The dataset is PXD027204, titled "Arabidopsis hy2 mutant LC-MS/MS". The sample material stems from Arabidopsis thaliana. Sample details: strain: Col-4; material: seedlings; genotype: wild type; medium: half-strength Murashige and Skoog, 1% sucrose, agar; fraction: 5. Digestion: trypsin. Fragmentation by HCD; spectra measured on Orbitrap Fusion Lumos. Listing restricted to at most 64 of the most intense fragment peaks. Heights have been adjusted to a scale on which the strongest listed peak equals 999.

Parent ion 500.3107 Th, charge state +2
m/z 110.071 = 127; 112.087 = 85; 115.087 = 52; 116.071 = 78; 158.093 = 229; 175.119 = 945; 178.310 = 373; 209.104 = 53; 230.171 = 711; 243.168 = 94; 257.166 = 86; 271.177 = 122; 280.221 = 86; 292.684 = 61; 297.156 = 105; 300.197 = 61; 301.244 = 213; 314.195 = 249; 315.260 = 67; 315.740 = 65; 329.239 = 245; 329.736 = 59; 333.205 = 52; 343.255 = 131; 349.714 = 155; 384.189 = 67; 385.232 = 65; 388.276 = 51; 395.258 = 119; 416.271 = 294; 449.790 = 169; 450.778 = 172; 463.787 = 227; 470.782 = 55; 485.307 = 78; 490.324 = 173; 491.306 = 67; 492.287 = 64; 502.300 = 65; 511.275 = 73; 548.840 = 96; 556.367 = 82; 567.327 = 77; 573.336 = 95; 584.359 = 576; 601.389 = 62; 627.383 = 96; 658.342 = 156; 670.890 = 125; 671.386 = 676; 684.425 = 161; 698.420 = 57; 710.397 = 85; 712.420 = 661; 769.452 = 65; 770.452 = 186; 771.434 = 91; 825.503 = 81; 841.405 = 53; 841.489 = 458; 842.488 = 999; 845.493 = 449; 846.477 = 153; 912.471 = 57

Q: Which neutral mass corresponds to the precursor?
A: Take the m/z, subtract 1.00728, multiply what remains by 2, and you get 998.607 Da.

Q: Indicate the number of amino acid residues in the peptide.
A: Residue count: 7.

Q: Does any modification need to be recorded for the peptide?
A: Yes. Modification(s): a TMT 6/10/11-plex tag on the N-terminus.

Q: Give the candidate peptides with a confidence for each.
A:
1) (+229.16)-VSPAQIR - 0.95

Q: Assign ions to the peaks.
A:
mz,ion
112.087,R-NH3 immonium
158.093,y(1)-NH3+
175.119,y(1)+
230.171,cleaved tag
271.177,y(2)-NH3+
297.156,int(PAQ)
301.244,a(1)+
329.239,b(1)+
384.189,int(SPAQ)
388.276,a(2)+
416.271,b(2)+
491.306,p-H2O++
556.367,a(4)+
567.327,y(5)-NH3+
584.359,b(4)+
671.386,y(6)+
684.425,a(5)+
712.420,b(5)+
825.503,b(6)+
Another precursor seems to contribute: (+229.16)-LFHAAGR, charge 2, m/z 500.80; its peaks: b(2)+ 490.324, y(5)+ 511.275, b(3)+ 627.383, y(6)+ 658.342, b(4)+ 698.420, b(5)+ 769.452